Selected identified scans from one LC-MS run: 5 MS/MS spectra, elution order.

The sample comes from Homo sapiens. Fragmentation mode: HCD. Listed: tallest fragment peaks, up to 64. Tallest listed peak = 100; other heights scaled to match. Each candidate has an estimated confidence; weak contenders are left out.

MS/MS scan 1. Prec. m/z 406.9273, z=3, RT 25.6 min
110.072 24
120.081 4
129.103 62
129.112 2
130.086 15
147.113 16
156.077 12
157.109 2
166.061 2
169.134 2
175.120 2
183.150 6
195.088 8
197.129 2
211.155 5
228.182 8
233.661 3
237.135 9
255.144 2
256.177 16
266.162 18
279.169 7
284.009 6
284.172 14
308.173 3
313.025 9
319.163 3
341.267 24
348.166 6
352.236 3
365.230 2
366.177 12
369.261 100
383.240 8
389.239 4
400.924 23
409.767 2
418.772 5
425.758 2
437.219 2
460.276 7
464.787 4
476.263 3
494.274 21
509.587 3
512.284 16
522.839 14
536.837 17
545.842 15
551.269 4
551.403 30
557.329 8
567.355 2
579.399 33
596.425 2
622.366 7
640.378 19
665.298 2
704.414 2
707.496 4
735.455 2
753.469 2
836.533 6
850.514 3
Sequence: RVIPLKEVHK - 0.99
Chemical formula: C56H99N17O13; Order not fixed by the main ion series: R1-V2
Fragment ions:
110.072 24 imm(H)
120.081 4 unknown
129.103 62 y1-H2O
129.112 2 a1
130.086 15 y1-NH3
147.113 16 y1
156.077 12 unknown
157.109 2 unknown
166.061 2 unknown
169.134 2 unknown
175.120 2 unknown
183.150 6 unknown
195.088 8 unknown
197.129 2 unknown
211.155 5 unknown
228.182 8 a2
233.661 3 b4 2+
237.135 9 int VH
255.144 2 unknown
256.177 16 b2
266.162 18 y2-H2O
279.169 7 unknown
284.009 6 unknown
284.172 14 y2
308.173 3 unknown
313.025 9 unknown
319.163 3 unknown
341.267 24 a3
348.166 6 int EVH-H2O
352.236 3 b3-NH3
365.230 2 y3-H2O
366.177 12 int EVH
369.261 100 b3
383.240 8 y3
389.239 4 unknown
400.924 23 parent-H2O 3+
409.767 2 b7-H2O 2+
418.772 5 b7 2+
425.758 2 y7 2+
437.219 2 unknown
460.276 7 unknown
464.787 4 unknown
476.263 3 unknown
494.274 21 y4-H2O
509.587 3 unknown
512.284 16 y4
522.839 14 unknown
536.837 17 b9 2+
545.842 15 unknown
551.269 4 unknown
551.403 30 a5
557.329 8 unknown
567.355 2 int PLKEV
579.399 33 b5
596.425 2 unknown
622.366 7 y5-H2O
640.378 19 y5
665.298 2 unknown
704.414 2 int PLKEVH
707.496 4 b6
735.455 2 y6-H2O
753.469 2 y6
836.533 6 b7
850.514 3 y7

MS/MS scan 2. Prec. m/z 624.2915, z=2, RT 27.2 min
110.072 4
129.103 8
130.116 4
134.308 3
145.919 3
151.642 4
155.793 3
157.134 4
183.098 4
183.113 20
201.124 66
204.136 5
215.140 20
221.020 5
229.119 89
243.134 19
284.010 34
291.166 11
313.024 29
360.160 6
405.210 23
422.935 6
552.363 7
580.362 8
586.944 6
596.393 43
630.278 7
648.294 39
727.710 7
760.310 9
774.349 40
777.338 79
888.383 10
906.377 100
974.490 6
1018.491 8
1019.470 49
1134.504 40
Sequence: LDIEENENSGK - 0.99
Chemical formula: C50H82N14O23; Order not fixed by the main ion series: N6-E7, G10-K11
Fragment ions:
110.072 4 unknown
129.103 8 y1-H2O
130.116 4 unknown
134.308 3 unknown
145.919 3 unknown
151.642 4 unknown
155.793 3 unknown
157.134 4 unknown
183.098 4 unknown
183.113 20 unknown
201.124 66 a2
204.136 5 y2
215.140 20 int IE-CO
221.020 5 unknown
229.119 89 b2
243.134 19 int IE
284.010 34 unknown
291.166 11 y3
313.024 29 unknown
360.160 6 unknown
405.210 23 y4
422.935 6 unknown
552.363 7 unknown
580.362 8 unknown
586.944 6 unknown
596.393 43 unknown
630.278 7 y6-H2O
648.294 39 y6
727.710 7 unknown
760.310 9 y7-NH3
774.349 40 unknown
777.338 79 y7
888.383 10 y8-H2O
906.377 100 y8
974.490 6 unknown
1018.491 8 unknown
1019.470 49 y9
1134.504 40 y10

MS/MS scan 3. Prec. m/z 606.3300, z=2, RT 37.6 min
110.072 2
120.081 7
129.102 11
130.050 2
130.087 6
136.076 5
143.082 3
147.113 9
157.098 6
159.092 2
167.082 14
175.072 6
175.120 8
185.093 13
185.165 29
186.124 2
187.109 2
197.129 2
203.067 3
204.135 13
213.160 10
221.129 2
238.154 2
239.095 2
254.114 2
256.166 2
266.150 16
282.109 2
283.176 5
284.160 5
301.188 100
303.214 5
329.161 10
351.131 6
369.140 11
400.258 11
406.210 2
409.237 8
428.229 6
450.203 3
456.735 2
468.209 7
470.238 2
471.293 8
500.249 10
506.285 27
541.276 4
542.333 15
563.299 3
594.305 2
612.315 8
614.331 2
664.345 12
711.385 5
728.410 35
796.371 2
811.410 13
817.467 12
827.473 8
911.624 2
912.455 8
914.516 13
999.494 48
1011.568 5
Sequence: LVSTFTMEKR - 0.90
Chemical formula: C53H90N14O16S; Order not fixed by the main ion series: L1-V2, M7-E8
Fragment ions:
110.072 2 unknown
120.081 7 imm(F)
129.102 11 unknown
130.050 2 unknown
130.087 6 unknown
136.076 5 unknown
143.082 3 unknown
147.113 9 unknown
157.098 6 unknown
159.092 2 unknown
167.082 14 unknown
175.072 6 unknown
175.120 8 y1
185.093 13 unknown
185.165 29 a2
186.124 2 unknown
187.109 2 unknown
197.129 2 unknown
203.067 3 unknown
204.135 13 unknown
213.160 10 b2
221.129 2 unknown
238.154 2 unknown
239.095 2 unknown
254.114 2 unknown
256.166 2 unknown
266.150 16 unknown
282.109 2 unknown
283.176 5 unknown
284.160 5 unknown
301.188 100 unknown
303.214 5 y2
329.161 10 unknown
351.131 6 unknown
369.140 11 unknown
400.258 11 unknown
406.210 2 y6 2+
409.237 8 unknown
428.229 6 unknown
450.203 3 unknown
456.735 2 y7 2+
468.209 7 unknown
470.238 2 unknown
471.293 8 unknown
500.249 10 y8 2+
506.285 27 unknown
541.276 4 y9-NH3 2+
542.333 15 unknown
563.299 3 y4
594.305 2 unknown
612.315 8 unknown
614.331 2 unknown
664.345 12 y5
711.385 5 unknown
728.410 35 unknown
796.371 2 unknown
811.410 13 y6
817.467 12 unknown
827.473 8 unknown
911.624 2 unknown
912.455 8 y7
914.516 13 unknown
999.494 48 y8
1011.568 5 unknown

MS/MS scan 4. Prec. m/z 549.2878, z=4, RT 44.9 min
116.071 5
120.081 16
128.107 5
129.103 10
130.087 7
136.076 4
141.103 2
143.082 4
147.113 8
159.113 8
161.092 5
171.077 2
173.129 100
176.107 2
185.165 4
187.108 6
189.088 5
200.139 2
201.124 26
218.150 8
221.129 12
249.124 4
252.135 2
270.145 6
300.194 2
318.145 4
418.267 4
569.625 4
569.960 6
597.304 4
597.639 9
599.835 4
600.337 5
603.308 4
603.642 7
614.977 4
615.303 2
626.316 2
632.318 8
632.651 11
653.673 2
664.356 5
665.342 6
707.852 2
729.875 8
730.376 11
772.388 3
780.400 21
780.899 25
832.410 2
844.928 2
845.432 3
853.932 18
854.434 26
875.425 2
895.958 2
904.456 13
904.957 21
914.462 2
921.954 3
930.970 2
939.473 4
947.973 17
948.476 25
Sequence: SLVSTFTMEKRGFYESLAK - 0.99
Chemical formula: C99H156N24O30S; Order not fixed by the main ion series: S1-L2, K10-R11, G12-E15, S16-L17
Fragment ions:
116.071 5 unknown
120.081 16 imm(F)
128.107 5 unknown
129.103 10 y1-H2O
130.087 7 y1-NH3
136.076 4 imm(Y)
141.103 2 unknown
143.082 4 unknown
147.113 8 y1
159.113 8 int VS-CO
161.092 5 int ST-CO
171.077 2 int ST-H2O
173.129 100 a2
176.107 2 unknown
185.165 4 unknown
187.108 6 int VS
189.088 5 int ST
200.139 2 y2-H2O
201.124 26 b2
218.150 8 y2
221.129 12 int TF-CO
249.124 4 int TF
252.135 2 unknown
270.145 6 unknown
300.194 2 b3
318.145 4 unknown
418.267 4 y4
569.625 4 y14 3+
569.960 6 y14 3+ isotope
597.304 4 unknown
597.639 9 unknown
599.835 4 y10 2+
600.337 5 y10 2+ isotope
603.308 4 y15 3+
603.642 7 y15 3+ isotope
614.977 4 unknown
615.303 2 unknown
626.316 2 unknown
632.318 8 y16 3+
632.651 11 y16 3+ isotope
653.673 2 unknown
664.356 5 y11 2+
665.342 6 y17 3+
707.852 2 unknown
729.875 8 y12 2+
730.376 11 y12 2+ isotope
772.388 3 unknown
780.400 21 y13 2+
780.899 25 y13 2+ isotope
832.410 2 unknown
844.928 2 y14-H2O 2+
845.432 3 y14-H2O 2+ isotope
853.932 18 y14 2+
854.434 26 y14 2+ isotope
875.425 2 unknown
895.958 2 unknown
904.456 13 y15 2+
904.957 21 y15 2+ isotope
914.462 2 y8
921.954 3 unknown
930.970 2 unknown
939.473 4 unknown
947.973 17 y16 2+
948.476 25 y16 2+ isotope

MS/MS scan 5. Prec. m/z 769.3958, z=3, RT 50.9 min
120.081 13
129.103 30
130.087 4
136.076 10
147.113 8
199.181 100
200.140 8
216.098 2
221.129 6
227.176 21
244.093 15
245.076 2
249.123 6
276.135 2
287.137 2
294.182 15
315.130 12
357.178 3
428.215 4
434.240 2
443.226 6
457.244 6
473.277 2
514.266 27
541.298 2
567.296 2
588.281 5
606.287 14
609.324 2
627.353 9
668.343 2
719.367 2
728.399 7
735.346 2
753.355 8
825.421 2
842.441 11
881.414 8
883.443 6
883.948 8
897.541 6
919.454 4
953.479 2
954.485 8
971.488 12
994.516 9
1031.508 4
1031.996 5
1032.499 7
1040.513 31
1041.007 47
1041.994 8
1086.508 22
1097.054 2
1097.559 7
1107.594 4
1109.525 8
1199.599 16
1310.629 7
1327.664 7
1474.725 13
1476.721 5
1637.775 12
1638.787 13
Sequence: (+42.01)-WKRRYFQLDENTIGYFK - 0.99
Chemical formula: C109H156N28O28; Order not fixed by the main ion series: W1-R4
Fragment ions:
120.081 13 imm(F)
129.103 30 y1-H2O
130.087 4 y1-NH3
136.076 10 imm(Y)
147.113 8 y1
199.181 100 unknown
200.140 8 unknown
216.098 2 unknown
221.129 6 unknown
227.176 21 unknown
244.093 15 unknown
245.076 2 unknown
249.123 6 y4-NH3 2+
276.135 2 unknown
287.137 2 unknown
294.182 15 y2
315.130 12 unknown
357.178 3 int QLD
428.215 4 unknown
434.240 2 unknown
443.226 6 unknown
457.244 6 y3
473.277 2 unknown
514.266 27 y4
541.298 2 unknown
567.296 2 unknown
588.281 5 unknown
606.287 14 unknown
609.324 2 unknown
627.353 9 y5
668.343 2 b9 2+
719.367 2 unknown
728.399 7 y6
735.346 2 unknown
753.355 8 unknown
825.421 2 y7-NH3
842.441 11 y7
881.414 8 unknown
883.443 6 unknown
883.948 8 unknown
897.541 6 unknown
919.454 4 unknown
953.479 2 y8-H2O
954.485 8 unknown
971.488 12 y8
994.516 9 unknown
1031.508 4 unknown
1031.996 5 unknown
1032.499 7 unknown
1040.513 31 unknown
1041.007 47 unknown
1041.994 8 unknown
1086.508 22 y9
1097.054 2 unknown
1097.559 7 unknown
1107.594 4 b7
1109.525 8 unknown
1199.599 16 y10
1310.629 7 y11-NH3
1327.664 7 y11
1474.725 13 y12
1476.721 5 unknown
1637.775 12 y13
1638.787 13 y13 isotope